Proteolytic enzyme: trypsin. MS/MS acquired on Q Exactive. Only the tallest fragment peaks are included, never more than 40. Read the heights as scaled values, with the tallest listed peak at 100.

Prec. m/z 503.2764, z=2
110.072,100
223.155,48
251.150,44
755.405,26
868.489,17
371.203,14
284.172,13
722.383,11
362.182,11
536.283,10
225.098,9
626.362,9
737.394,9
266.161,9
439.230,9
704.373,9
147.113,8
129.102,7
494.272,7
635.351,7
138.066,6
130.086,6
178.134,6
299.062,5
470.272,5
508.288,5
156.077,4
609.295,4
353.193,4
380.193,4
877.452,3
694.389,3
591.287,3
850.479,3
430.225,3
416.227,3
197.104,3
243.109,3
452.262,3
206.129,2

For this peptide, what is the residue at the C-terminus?
Lysine (K).

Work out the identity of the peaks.
imm H 110.07 | y1-H2O 129.10 | y1-NH3 130.09 | y1 147.11 | SH-CO internal 197.10 | a2 223.16 | SH internal 225.10 | b2 251.15 | y2-H2O 266.16 | y2 284.17 | y3-H2O 353.19 | b3-H2O 362.18 | y3 371.20 | b3 380.19 | b8 2+ 430.23 | y4-H2O 452.26 | y4 470.27 | prec-H2O 2+ 494.27 | a5 508.29 | b5 536.28 | y6 626.36 | b6 635.35 | a7 694.39 | b7-H2O 704.37 | b7 722.38 | y7-H2O 737.39 | y7 755.41 | y8-H2O 850.48 | y8 868.49

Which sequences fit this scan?
* HLEGVVSHK [99%]